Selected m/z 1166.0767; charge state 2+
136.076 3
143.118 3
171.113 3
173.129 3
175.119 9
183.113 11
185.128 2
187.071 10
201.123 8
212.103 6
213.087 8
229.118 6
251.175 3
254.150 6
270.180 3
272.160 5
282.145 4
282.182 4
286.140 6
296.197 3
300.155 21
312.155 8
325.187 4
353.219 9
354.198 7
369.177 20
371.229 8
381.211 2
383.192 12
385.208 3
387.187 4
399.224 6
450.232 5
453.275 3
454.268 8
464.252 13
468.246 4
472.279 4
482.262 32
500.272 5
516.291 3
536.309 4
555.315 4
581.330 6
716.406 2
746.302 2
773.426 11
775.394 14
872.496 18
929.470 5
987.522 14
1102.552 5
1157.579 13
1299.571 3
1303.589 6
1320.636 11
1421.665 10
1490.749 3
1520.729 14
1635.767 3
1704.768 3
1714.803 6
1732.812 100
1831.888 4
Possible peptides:
  EGIVTVPDVTW(diox)DDVGSLNQVR - high
PTMs: dioxidation on W11
Elemental formula: C100H159N27O37
Theoretical neutral mass: 2330.1390 Da
Matched intensity: 65%
Bond coverage: 15 of 20
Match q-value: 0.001
Protein: Nuclear valosin-containing protein-like (LOC118267430, A0A2H1WAY0)
Residues: 562-582
Observed mass: 2330.139 Da
Order not fixed by the main ion series: E1-G2, T10-W11, S16-L17, N18-V20
Labelled peaks:
143.12 → GI-CO internal
171.11 → GI internal
173.13 → VT-CO internal
175.12 → y1
183.11 → VT-H2O internal
187.07 → b2
201.12 → VT internal
213.09 → PD internal
270.18 → GIV internal
272.16 → a3
282.15 → b3-H2O
300.16 → b3
312.16 → VPD internal
371.23 → a4
381.21 → b4-H2O
399.22 → b4
472.28 → a5
482.26 → b5-H2O
500.27 → b5
516.29 → y4
581.33 → b6-H2O
716.41 → y6
746.30 → PDVTW(diox)D internal
773.43 → y7
872.50 → y8
987.52 → y9
1102.55 → y10
1303.59 → y11-NH3
1421.67 → y12
1520.73 → y13
1635.77 → y14
1714.80 → y15-H2O
1732.81 → y15
1831.89 → y16

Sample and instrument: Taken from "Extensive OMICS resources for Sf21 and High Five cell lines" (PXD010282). Species in the dataset: Spodoptera frugiperda and Trichoplusia ni. Conditions of this sample: strain: Sf21; material: cells; extract: tryptic peptides, high pH reversed-phase prefractionated; method: MaxQuant Andromeda peak list, HCD FTMS. Digestion was done with trypsin. The software merged each recognised isotope cluster into one peak at charge 1.